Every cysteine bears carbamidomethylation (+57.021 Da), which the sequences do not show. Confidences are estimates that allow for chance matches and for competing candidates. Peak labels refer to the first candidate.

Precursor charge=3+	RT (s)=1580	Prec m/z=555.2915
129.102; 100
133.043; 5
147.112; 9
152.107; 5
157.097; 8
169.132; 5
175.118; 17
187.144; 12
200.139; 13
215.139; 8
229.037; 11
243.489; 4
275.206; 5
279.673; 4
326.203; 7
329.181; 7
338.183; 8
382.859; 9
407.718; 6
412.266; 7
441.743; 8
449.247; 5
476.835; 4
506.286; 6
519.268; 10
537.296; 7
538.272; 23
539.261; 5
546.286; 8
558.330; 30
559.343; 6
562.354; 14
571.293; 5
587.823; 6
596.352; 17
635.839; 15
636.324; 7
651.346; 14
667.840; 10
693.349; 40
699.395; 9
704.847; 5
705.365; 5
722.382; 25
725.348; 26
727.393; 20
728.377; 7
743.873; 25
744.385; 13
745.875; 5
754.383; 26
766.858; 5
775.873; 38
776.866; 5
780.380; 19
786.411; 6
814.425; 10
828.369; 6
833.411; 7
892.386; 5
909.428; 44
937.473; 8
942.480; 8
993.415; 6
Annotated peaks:
129.102 → a2+
133.043 → imm(C(cam))
147.112 → y1+
157.097 → b2+
275.206 → y2+
407.718 → b8++
412.266 → b4+
562.354 → y5+
596.352 → b6+
699.395 → a7+
704.847 → y12++
705.365 → y6-NH3+
722.382 → y6+
727.393 → b7+
745.875 → y13-NH3++
754.383 → y13++
814.425 → b8+
833.411 → y7-NH3+
937.473 → y8+
942.480 → b9+
Proposed peptide: GVVRPSMSQCSSLKK (prob. 0.99)
Modifications: only the fixed ones
Formula: C68H122N22O22S2
Precursor mass error: -1.1 ppm
Bonds covered: 10 of 14
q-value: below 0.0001
Protein: IQ motif and SEC7 domain-containing protein 1 (IQSEC1, Q6DN90)
Protein positions: 881-895
Precursor neutral mass: 1662.853 Da
Order not shown by the fragments: G1-V2, P5-S6, S11-L13

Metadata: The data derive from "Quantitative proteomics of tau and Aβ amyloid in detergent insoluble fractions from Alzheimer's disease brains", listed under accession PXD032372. Sample organism: Homo sapiens. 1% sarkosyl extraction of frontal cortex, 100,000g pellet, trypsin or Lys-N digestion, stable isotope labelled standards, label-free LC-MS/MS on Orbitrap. Conditions of this sample: material: frontal cortex; clinical group: Alzheimer's disease. enzyme=trypsin. Data were collected with HCD fragmentation on Orbitrap Eclipse.